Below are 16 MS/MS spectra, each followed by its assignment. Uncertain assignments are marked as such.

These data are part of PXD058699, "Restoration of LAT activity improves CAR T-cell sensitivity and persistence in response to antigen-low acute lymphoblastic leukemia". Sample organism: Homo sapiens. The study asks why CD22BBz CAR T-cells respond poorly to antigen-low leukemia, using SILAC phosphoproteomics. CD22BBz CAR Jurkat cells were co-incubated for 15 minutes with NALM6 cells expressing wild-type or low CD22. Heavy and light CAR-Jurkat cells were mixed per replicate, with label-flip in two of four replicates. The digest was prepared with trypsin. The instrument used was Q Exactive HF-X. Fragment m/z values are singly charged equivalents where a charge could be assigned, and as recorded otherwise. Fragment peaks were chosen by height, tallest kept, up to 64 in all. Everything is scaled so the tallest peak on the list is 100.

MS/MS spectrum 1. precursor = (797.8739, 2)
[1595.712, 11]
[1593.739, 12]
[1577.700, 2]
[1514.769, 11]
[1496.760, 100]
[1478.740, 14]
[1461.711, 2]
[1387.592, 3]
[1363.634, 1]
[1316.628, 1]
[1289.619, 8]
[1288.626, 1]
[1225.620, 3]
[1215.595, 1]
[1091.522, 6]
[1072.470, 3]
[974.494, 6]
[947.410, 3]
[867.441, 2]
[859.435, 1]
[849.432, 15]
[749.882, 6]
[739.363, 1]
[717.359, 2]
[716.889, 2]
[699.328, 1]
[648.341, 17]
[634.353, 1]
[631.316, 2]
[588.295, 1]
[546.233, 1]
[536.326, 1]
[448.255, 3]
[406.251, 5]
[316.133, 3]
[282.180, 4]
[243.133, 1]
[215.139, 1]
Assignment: R[+6.0201]LQEDPNYS[+79.9663]PQR[+6.0201]
Confidence: 0.90
Close rivals: nothing close
Theoretical neutral mass: 1593.7339 Da
Precursor mass error: -0.4 ppm
Annotation: y3 (406.251) | b5-NH3 (631.316) | b5 (648.341) | y7-H3PO4 (849.432) | b7 (859.435) | y7 (947.410) | b9-H3PO4 (1091.522) | b11-H3PO4 (1316.628)

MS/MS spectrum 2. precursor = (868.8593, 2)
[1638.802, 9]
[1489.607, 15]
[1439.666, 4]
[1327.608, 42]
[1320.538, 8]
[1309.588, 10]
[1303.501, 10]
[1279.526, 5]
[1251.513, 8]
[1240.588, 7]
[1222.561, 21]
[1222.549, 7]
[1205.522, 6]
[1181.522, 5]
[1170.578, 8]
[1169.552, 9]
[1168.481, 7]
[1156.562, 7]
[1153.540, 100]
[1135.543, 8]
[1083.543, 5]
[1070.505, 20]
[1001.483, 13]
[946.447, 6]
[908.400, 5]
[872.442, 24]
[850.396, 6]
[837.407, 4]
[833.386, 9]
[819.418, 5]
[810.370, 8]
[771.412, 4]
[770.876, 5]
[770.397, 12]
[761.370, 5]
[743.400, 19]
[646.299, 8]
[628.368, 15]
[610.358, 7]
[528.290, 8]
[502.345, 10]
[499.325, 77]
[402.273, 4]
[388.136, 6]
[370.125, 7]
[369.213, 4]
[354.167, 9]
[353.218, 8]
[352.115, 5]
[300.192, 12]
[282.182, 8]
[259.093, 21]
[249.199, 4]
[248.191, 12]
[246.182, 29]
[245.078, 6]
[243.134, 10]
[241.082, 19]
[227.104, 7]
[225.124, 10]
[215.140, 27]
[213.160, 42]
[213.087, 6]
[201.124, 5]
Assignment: VLSST[+79.9663]S[+79.9663]EEDEPGVVK via the M+1 peak
Confidence: 0.50
Close rivals: VLSS[+79.9663]TS[+79.9663]EEDEPGVVK via the M+1 peak, 0.45; VLS[+79.9663]STS[+79.9663]EEDEPGVVK via the M+1 peak, 0.05
The doubt is over which residue is modified.
Annotation (first sequence): b2 (213.160) | y2 (246.182) | b3-H2O (282.182) | b3 (300.192) | internal PGVV (353.218) | b4-H2O (369.213) | y4 (402.273) | y5 (499.325) | y6-H2O (610.358) | y6 (628.368) | y7 (743.400) | y8 (872.442) | y9 (1001.483) | y10-H3PO4 (1070.505) | y10 (1168.481) | y11-H3PO4 (1251.513)

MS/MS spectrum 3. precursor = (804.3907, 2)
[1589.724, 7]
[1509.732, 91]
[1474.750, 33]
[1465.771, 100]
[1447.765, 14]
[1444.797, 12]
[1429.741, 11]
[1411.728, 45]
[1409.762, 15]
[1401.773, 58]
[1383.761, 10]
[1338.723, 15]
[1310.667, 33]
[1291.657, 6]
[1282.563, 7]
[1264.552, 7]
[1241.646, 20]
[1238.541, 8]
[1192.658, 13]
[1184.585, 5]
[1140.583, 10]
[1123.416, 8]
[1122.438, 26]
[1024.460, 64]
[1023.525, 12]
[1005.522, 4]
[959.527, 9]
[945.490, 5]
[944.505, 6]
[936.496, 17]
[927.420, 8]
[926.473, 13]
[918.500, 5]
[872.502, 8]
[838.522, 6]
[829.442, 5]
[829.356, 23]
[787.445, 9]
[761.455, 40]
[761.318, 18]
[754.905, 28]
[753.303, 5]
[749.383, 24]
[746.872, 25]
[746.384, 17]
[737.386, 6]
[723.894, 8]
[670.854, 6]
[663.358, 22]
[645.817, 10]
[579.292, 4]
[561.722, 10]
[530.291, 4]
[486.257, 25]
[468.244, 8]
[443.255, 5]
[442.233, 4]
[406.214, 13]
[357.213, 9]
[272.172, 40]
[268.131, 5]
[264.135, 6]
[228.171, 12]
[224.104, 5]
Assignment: TS[+79.9663]PSK[+4.0251]SPFLHSGM[+15.9949]K[+4.0251]
Confidence: 0.25
Close rivals: T[+79.9663]SPSK[+4.0251]SPFLHSGM[+15.9949]K[+4.0251], 0.20; TSPS[+79.9663]K[+4.0251]SPFLHSGM[+15.9949]K[+4.0251], 0.10; another sequence or form, 0.45
The doubt is over which residue is modified.
Annotation (first sequence): b3-H3PO4 (268.131) | y4 (442.233) | y5 (579.292) | y8 (936.496) | y9-CH4SO (959.527) | y9-H2O (1005.522) | y9 (1023.525)

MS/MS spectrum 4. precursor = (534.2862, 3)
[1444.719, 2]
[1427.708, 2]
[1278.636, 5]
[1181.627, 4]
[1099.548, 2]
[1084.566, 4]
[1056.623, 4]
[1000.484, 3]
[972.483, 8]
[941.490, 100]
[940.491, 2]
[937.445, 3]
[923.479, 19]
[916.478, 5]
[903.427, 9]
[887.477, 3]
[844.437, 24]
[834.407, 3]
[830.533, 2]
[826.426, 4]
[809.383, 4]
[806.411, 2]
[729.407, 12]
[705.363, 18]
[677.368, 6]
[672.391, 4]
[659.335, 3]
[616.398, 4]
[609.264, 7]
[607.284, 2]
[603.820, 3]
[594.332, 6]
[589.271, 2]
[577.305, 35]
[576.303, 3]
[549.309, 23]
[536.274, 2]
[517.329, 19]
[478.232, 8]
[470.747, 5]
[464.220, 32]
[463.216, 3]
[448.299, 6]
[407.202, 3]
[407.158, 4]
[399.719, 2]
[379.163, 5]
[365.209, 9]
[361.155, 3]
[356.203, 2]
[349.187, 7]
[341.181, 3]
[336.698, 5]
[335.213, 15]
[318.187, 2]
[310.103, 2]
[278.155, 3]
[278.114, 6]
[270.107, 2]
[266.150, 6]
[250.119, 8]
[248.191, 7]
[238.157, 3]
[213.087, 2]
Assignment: SSGK[+4.0251]T[+79.9663]PETLVPTAPK[+4.0251]
Confidence: 0.40
Close rivals: S[+79.9663]SGK[+4.0251]TPETLVPTAPK[+4.0251], 0.10; SS[+79.9663]GK[+4.0251]TPETLVPTAPK[+4.0251], 0.05; another sequence or form, 0.45
The doubt is over which residue is modified.
Annotation (first sequence): y2 (248.191) | y5 (517.329) | y6 (616.398) | y8 (830.533) | b9-H3PO4 (887.477) | y10 (1056.623)

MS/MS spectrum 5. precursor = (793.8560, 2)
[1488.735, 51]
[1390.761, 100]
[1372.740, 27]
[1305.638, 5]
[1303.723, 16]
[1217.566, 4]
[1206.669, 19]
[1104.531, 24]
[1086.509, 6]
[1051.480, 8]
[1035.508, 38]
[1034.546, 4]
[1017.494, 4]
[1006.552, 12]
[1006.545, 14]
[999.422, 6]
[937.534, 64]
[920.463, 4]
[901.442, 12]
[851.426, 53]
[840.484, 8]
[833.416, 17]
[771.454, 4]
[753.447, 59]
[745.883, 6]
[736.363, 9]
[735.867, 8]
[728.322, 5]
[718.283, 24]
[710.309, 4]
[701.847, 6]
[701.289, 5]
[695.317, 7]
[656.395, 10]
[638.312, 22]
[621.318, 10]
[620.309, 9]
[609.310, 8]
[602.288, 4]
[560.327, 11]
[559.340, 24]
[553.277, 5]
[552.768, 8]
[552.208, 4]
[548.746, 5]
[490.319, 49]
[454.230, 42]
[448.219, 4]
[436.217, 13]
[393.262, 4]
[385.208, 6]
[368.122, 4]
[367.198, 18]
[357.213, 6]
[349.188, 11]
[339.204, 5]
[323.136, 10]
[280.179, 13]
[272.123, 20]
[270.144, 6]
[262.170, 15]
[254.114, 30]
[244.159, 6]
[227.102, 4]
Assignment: SPSLS[+79.9663]PSPPS[+79.9663]PLEK[+4.0251]
Confidence: 0.99
Close rivals: nothing close
Theoretical neutral mass: 1585.6980 Da
Precursor mass error: -0.3 ppm
Annotation: b3-H2O (254.114) | y2-H2O (262.170) | b3 (272.123) | y2 (280.179) | a4 (357.213) | b4-H2O (367.198) | internal SLS[+79.9663] (368.122) | b4 (385.208) | y3 (393.262) | b5-H3PO4 (454.230) | y4 (490.319) | b5 (552.208) | y10-H3PO4++ (552.768) | y5-H3PO4 (559.340) | y11-H3PO4++ (609.310) | b7-H3PO4 (638.312) | y6-H3PO4 (656.395) | internal PPS[+79.9663]PLE (701.289) | b7-H2O (718.283) | y6-H2O (736.363) | y7-H3PO4 (753.447) | y7-H2O (833.416) | y8-H3PO4 (840.484) | y7 (851.426) | y9-H3PO4 (937.534) | b10-H3PO4 (999.422) | y9-H2O (1017.494) | y9 (1035.508) | y10-H3PO4 (1104.531)

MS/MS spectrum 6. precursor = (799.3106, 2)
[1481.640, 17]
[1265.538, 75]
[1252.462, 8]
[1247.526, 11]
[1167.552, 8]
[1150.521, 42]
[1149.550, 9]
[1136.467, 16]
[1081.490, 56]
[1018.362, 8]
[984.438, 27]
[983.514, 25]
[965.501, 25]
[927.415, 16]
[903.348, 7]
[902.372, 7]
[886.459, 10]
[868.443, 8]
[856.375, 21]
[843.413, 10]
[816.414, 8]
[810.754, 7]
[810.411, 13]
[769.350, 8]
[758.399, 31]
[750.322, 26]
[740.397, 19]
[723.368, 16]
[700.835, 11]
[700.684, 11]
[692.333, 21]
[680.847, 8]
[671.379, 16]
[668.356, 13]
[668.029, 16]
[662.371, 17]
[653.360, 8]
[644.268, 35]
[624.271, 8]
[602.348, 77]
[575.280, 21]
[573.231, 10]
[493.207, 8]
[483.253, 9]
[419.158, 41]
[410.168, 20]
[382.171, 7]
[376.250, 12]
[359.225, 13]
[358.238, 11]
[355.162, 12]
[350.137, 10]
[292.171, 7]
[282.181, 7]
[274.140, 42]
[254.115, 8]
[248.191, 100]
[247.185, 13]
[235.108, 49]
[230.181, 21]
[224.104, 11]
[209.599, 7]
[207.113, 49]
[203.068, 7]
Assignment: YADS[+79.9663]PGASS[+79.9663]PEQPK[+4.0251]
Confidence: 0.98
Close rivals: nothing close
Theoretical neutral mass: 1596.6048 Da
Precursor mass error: +1.2 ppm
Annotation: a2 (207.113) | y2-H2O (230.181) | b2 (235.108) | y2 (248.191) | b3 (350.137) | internal PEQ (355.162) | y3-H2O (358.238) | y3-NH3 (359.225) | y3 (376.250) | b4-H3PO4 (419.158) | b6-H3PO4 (573.231) | y5 (602.348) | b7-H3PO4 (644.268) | p-H3PO4++ (750.322) | y7-H3PO4 (758.399) | y6 (769.350) | y7 (856.375) | y9-H3PO4 (886.459) | y8 (927.415) | y10-H3PO4 (983.514) | y9 (984.438) | y10 (1081.490) | y11-H3PO4 (1150.521) | b12-H3PO4 (1252.462) | y12-H3PO4 (1265.538)

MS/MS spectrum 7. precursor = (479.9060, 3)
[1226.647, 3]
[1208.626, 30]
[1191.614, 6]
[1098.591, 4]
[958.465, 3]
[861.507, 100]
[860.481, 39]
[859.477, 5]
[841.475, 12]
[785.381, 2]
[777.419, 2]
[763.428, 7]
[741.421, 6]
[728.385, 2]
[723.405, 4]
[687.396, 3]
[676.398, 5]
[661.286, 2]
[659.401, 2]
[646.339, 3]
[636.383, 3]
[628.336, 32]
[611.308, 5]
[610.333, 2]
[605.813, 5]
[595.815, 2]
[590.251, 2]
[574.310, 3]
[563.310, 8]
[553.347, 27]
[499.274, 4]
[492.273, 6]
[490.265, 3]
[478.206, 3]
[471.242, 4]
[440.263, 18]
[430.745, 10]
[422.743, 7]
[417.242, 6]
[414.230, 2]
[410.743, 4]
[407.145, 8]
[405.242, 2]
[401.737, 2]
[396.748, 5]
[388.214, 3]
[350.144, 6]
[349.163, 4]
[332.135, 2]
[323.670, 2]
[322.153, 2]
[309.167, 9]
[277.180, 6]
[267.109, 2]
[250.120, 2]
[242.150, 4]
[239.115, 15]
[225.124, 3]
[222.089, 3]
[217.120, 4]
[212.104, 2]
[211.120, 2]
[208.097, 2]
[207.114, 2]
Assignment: LQTHPSLASQGS[+79.9663]K[+4.0251]
Confidence: 0.80
Close rivals: LQTHPSLAS[+79.9663]QGSK[+4.0251], 0.15
The doubt is over which residue is modified.
Annotation (first sequence): b2-NH3 (225.124) | b2 (242.150) | y3-H3PO4 (277.180) | internal HPS (322.153) | b6-H2O++ (323.670) | y4-H3PO4 (405.242) | y9-H3PO4++ (430.745) | y5-H3PO4 (492.273) | y10-H3PO4++ (499.274) | y6-H3PO4 (563.310) | y5 (590.251) | b6-H2O (646.339) | y6 (661.286) | y7-H3PO4 (676.398) | y8-H3PO4 (763.428) | b7 (777.419) | y9-H3PO4 (860.481) | y9 (958.465) | y11-H3PO4 (1098.591) | y12-H3PO4 (1226.647)

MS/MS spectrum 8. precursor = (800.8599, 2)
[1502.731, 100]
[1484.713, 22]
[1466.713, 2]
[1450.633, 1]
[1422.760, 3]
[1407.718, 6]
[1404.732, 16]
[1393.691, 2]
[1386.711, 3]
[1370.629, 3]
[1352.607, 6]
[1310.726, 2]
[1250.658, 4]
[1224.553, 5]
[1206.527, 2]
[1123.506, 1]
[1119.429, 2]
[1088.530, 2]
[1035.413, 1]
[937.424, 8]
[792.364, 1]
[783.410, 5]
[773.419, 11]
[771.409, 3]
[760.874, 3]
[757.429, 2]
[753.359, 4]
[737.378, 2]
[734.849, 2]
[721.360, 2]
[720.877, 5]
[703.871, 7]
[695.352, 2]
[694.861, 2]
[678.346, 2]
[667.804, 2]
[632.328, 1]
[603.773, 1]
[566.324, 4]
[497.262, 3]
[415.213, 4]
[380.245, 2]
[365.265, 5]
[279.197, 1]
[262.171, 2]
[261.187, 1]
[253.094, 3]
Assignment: HDR[+6.0201]PPS[+79.9663]SGDWTQK[+4.0251]
Confidence: 0.60
Close rivals: HDR[+6.0201]PPSS[+79.9663]GDWTQK[+4.0251], 0.40
The doubt is over which residue is modified.
Annotation (first sequence): b2 (253.094) | y2-H2O (261.187) | y2-NH3 (262.171) | y2 (279.197) | y3 (380.245) | b3 (415.213) | y4 (566.324) | b6-H3PO4 (678.346) | b9-H3PO4 (937.424) | y10-H3PO4 (1088.530) | b10-H3PO4 (1123.506) | b11-H3PO4 (1224.553) | y11-H3PO4 (1250.658) | b12-H3PO4 (1352.607)

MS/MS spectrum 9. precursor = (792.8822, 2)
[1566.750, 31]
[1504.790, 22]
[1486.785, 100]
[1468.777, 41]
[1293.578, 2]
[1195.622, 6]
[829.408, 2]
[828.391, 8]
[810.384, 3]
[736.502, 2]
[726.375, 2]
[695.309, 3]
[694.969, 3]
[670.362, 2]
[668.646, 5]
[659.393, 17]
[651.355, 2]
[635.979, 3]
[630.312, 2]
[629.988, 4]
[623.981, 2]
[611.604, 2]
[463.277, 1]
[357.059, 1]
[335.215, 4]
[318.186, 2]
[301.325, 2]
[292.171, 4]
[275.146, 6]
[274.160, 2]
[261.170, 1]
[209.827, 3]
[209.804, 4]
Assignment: ER[+6.0201]PSGPES[+79.9663]PVQGPR[+6.0201]
Confidence: 0.80
Close rivals: ER[+6.0201]PS[+79.9663]GPESPVQGPR[+6.0201], 0.10
The doubt is over which residue is modified.
Annotation (first sequence): y2-NH3 (261.170) | b2-H2O (274.160) | b2-NH3 (275.146) | b2 (292.171) | y3-NH3 (318.186) | y3 (335.215) | y4 (463.277) | y6 (659.393) | b8-H3PO4 (828.391) | y12-H3PO4 (1195.622) | y12 (1293.578)

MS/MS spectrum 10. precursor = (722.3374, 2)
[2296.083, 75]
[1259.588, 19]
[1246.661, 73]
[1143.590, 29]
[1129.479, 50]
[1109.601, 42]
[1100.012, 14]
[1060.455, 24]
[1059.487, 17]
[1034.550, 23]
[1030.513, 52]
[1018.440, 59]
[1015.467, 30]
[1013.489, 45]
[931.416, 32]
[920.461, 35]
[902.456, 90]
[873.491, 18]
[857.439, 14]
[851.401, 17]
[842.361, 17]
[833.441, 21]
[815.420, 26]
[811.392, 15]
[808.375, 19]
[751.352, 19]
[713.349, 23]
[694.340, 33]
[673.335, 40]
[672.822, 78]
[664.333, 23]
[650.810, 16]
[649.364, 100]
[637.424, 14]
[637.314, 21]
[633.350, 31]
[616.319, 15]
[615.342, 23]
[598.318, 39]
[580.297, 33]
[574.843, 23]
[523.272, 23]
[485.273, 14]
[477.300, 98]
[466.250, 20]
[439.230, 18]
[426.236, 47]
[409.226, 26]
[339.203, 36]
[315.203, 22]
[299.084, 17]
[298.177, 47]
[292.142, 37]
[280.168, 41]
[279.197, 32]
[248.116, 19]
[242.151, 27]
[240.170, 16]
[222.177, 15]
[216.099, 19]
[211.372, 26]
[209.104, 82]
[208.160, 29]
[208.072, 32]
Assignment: SPLQSAESS[+79.9663]PTAGK[+4.0251]
Confidence: 0.60
Close rivals: SPLQSAES[+79.9663]SPTAGK[+4.0251], 0.35
The doubt is over which residue is modified.
Annotation (first sequence): y2 (208.160) | y3 (279.197) | b3-H2O (280.168) | b3 (298.177) | internal PLQ (339.203) | b4 (426.236) | y5 (477.300) | y7-H3PO4 (633.350) | b7 (713.349) | y9-H3PO4 (833.441) | y8-H2O (842.361) | y10-H3PO4 (920.461) | y9 (931.416) | y10 (1018.440) | y11-NH3 (1129.479) | y12 (1259.588)

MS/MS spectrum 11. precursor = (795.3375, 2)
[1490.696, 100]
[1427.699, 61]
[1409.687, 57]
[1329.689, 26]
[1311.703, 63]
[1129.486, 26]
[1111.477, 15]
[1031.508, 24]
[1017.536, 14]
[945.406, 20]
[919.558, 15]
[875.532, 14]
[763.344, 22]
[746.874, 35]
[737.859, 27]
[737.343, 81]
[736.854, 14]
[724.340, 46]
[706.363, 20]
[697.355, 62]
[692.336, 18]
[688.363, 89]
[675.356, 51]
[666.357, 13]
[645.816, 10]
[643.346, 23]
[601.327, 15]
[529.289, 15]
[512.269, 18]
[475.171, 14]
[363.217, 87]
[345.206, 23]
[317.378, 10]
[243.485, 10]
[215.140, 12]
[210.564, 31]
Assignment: S[+79.9663]GM[+15.9949]NSPLR[+6.0201]TT[+79.9663]PDK[+4.0251]
Confidence: 0.45
Close rivals: SGM[+15.9949]NS[+79.9663]PLR[+6.0201]TT[+79.9663]PDK[+4.0251], 0.20; another sequence or form, 0.35
The doubt is over which residue is modified.
Annotation (first sequence): y3-H2O (345.206) | y3 (363.217) | y8-H3PO4 (919.558) | b8 (945.406) | y8 (1017.536) | b10-H3PO4 (1129.486)

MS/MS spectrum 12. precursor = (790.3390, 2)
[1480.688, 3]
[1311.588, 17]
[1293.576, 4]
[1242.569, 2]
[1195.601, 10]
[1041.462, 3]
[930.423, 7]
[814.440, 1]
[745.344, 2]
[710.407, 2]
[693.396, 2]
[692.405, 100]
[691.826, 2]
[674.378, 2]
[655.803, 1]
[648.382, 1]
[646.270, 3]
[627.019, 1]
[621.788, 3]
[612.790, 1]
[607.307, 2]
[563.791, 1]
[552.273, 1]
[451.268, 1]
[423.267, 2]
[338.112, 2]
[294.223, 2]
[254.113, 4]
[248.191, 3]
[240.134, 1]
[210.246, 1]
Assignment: VAS[+79.9663]PSQGQVGSSS[+79.9663]PK[+4.0251]
Confidence: 0.65
Close rivals: VAS[+79.9663]PSQGQVGSS[+79.9663]SPK[+4.0251], 0.15; VAS[+79.9663]PSQGQVGS[+79.9663]SSPK[+4.0251], 0.15
The doubt is over which residue is modified.
Annotation (first sequence): b3-H3PO4 (240.134) | y2 (248.191) | b3 (338.112) | b6-H3PO4 (552.273) | y12++ (621.788) | y6 (646.270) | y7 (745.344) | y9 (930.423) | y10-NH3 (1041.462) | y12 (1242.569) | y13-H3PO4 (1311.588)

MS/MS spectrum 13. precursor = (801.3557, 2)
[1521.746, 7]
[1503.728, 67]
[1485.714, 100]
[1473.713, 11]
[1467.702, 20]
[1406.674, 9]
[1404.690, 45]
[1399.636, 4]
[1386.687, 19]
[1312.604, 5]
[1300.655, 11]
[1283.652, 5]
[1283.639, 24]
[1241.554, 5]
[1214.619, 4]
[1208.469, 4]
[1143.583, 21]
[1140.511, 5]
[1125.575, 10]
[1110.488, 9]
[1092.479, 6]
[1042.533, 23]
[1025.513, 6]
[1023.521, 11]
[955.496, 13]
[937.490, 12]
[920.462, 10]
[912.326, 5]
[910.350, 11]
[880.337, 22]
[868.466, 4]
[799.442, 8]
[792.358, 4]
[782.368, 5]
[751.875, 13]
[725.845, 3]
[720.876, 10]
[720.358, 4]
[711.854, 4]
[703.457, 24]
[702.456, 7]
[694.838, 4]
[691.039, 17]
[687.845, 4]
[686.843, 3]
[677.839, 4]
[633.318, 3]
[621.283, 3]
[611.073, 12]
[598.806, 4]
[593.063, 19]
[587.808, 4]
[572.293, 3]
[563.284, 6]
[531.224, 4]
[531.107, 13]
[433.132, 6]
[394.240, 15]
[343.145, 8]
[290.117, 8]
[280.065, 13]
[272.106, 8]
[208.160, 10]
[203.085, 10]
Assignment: MASATSSS[+79.9663]QR[+6.0201]DWGK[+4.0251]
Confidence: 0.90
Close rivals: MASATSS[+79.9663]SQR[+6.0201]DWGK[+4.0251], 0.05
The doubt is over which residue is modified.
Theoretical neutral mass: 1600.6950 Da
Precursor mass error: +1.1 ppm
Annotation (first sequence): b2 (203.085) | y2 (208.160) | b3-H2O (272.106) | b3 (290.117) | b4-H2O (343.145) | y3 (394.240) | b6-H2O (531.224) | y10-H3PO4++ (572.293) | y10++ (621.283) | y13-H3PO4++ (686.843) | p-H2O++ (792.358) | y6 (799.442) | y7-H3PO4 (868.466) | y8-H3PO4 (955.496) | y9-H3PO4 (1042.533) | b11-H3PO4 (1110.488) | y9 (1140.511) | y10-H3PO4 (1143.583) | b11 (1208.469) | y11-H3PO4 (1214.619) | y10 (1241.554) | y11 (1312.604) | y12 (1399.636)

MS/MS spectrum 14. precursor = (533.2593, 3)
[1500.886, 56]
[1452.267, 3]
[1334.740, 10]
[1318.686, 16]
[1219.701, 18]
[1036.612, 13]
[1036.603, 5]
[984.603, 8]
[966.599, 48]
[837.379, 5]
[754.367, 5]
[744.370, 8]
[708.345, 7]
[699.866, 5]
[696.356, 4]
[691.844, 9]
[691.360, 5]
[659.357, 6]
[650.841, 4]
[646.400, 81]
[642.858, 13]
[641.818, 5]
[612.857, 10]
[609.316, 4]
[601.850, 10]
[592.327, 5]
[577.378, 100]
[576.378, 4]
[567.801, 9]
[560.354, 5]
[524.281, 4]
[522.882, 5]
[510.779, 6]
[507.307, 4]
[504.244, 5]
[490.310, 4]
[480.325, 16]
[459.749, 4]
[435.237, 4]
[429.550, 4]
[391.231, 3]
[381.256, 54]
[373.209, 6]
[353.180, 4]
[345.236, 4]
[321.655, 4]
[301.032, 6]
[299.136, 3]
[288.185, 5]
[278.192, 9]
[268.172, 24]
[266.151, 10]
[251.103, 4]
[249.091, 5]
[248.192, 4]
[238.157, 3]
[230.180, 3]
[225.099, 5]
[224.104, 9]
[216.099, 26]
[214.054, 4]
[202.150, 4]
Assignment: TNTM[+15.9949]NGSK[+4.0251]S[+79.9663]PVISR[+6.0201]
Confidence: 0.99
Close rivals: nothing close
Theoretical neutral mass: 1596.7576 Da
Precursor mass error: -1.0 ppm
Annotation: b2 (216.099) | internal TM[+15.9949] (249.091) | y2 (268.172) | b3-H2O (299.136) | y3 (381.256) | y4 (480.325) | y9++ (510.779) | y5-NH3 (560.354) | y10++ (567.801) | y5 (577.378) | y11-H3PO4++ (592.327) | y12-H3PO4++ (642.858) | y6-H3PO4 (646.400) | y12++ (691.844) | y6 (744.370) | b8-NH3 (837.379) | y10-H3PO4 (1036.612) | y12-CH4SO (1318.686)

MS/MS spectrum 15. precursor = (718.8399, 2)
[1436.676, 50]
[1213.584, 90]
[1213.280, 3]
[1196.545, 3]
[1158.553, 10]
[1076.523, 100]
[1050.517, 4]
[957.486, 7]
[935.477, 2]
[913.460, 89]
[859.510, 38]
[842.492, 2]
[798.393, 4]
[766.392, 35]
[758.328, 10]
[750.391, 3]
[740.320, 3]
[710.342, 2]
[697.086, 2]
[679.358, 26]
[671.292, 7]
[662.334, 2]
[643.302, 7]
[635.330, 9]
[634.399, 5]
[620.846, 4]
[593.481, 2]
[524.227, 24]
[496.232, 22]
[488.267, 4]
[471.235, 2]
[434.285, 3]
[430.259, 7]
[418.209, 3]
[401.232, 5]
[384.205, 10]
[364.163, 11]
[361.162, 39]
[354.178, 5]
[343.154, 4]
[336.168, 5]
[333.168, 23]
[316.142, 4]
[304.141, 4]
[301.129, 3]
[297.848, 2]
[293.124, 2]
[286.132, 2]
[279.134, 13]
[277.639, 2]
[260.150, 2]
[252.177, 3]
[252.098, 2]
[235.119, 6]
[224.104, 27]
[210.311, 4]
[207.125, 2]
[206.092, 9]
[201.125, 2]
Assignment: no confident match

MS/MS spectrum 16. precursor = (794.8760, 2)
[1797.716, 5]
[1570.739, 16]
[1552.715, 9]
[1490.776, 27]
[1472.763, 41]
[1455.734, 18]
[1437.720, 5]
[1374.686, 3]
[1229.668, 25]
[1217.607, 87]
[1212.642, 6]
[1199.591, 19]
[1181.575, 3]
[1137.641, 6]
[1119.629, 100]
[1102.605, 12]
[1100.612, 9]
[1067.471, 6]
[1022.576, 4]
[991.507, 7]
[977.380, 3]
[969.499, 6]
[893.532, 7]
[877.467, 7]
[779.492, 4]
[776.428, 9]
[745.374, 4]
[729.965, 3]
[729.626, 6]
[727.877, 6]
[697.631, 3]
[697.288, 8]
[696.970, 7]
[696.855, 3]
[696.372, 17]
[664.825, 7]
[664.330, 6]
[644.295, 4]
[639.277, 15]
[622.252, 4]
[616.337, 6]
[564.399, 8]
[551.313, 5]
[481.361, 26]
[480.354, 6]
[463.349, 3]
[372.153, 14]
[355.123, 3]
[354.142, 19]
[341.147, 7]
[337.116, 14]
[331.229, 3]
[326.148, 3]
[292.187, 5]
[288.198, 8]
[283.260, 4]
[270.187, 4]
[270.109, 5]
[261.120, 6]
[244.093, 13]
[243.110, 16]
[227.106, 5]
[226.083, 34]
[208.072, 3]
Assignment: ENQPENSQT[+79.9663]PTK[+4.0251]K[+4.0251]
Confidence: 0.95
Close rivals: nothing close
Theoretical neutral mass: 1587.7381 Da
Precursor mass error: -0.4 ppm
Annotation: b2-H2O (226.083) | internal PE (227.106) | internal NQ (243.110) | b2 (244.093) | y2 (283.260) | internal PTK[+4.0251] (331.229) | internal PEN (341.147) | b3-H2O (354.142) | b3-NH3 (355.123) | b3 (372.153) | y4-H2O (463.349) | y4 (481.361) | y5-H3PO4 (564.399) | y11-H2O++ (664.330) | y11-NH3++ (664.825) | y7-H3PO4 (779.492) | y7 (877.467) | y8-H3PO4 (893.532) | y8 (991.507) | y9-H3PO4 (1022.576) | y10-H3PO4 (1119.629) | y10-H2O (1199.591) | y10 (1217.607)